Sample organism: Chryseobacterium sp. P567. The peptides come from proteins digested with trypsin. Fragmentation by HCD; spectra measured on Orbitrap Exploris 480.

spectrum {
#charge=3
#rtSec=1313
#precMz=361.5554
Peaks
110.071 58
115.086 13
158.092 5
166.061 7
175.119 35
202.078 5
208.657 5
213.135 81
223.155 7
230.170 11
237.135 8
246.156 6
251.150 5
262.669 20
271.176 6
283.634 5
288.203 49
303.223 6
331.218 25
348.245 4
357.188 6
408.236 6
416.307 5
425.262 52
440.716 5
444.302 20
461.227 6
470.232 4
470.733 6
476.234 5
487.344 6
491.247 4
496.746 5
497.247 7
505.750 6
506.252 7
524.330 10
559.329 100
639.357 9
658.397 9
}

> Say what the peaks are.
- y1+ +R, 175.119
- y2+ +I, 288.203
- y3+ +H, 425.262
- y3++, 213.135
- y4+ +V, 524.330
- y4++, 262.669
- y5+ +D, 639.357
- b1+ +(tmt)-T, 331.218
- b2+ +I, 444.302
- b3+ +D, 559.329
- b4+ +V, 658.397
- y1-NH3+, 158.092
- y2-NH3+, 271.176
- y3-NH3+, 408.236
- a1+, 303.223
- a2+, 416.307
- HI-CO internal, 223.155
- VH internal, 237.135
- HI internal, 251.150
- immonium H, 110.071
- whole tag, 230.170

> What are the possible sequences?
(tmt)-TIDVHIR
Match confidence: 99%

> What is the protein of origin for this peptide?
Phosphate regulon transcriptional regulatory protein PhoB (AOB46_20710, A0A0N0ZUJ8, Chryseobacterium indologenes), residues 196 to 202; it is shared, with other genes numbering 3.